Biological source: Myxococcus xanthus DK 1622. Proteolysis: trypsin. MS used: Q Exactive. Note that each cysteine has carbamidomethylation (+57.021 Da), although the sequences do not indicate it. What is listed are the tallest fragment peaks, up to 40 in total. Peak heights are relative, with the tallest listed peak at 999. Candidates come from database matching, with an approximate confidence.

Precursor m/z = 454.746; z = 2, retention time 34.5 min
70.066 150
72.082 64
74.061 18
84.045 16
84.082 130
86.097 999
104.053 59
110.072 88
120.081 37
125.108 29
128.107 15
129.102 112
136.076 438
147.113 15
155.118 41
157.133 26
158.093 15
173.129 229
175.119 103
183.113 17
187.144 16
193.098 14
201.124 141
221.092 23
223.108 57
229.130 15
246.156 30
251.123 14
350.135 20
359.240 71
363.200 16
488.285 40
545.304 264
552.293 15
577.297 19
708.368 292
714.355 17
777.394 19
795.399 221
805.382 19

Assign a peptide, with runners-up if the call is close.
LSYGELAR
Match confidence: 0.99

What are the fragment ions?
| m/z | ion |
|---|---|
| 175.119 | y1 |
| 246.156 | y2 |
| 359.240 | y3 |
| 488.285 | y4 |
| 545.304 | y5 |
| 708.368 | y6 |
| 795.399 | y7 |
| 201.124 | b2 |
| 158.093 | y1-NH3 |
| 229.130 | y2-NH3 |
| 777.394 | y7-H2O |
| 183.113 | b2-H2O |
| 173.129 | a2 |
| 193.098 | int. YG-CO |
| 221.092 | int. YG |
| 350.135 | int. YGE |
| 84.045 | immonium E-H2O |
| 86.097 | immonium L/I |
| 136.076 | immonium Y |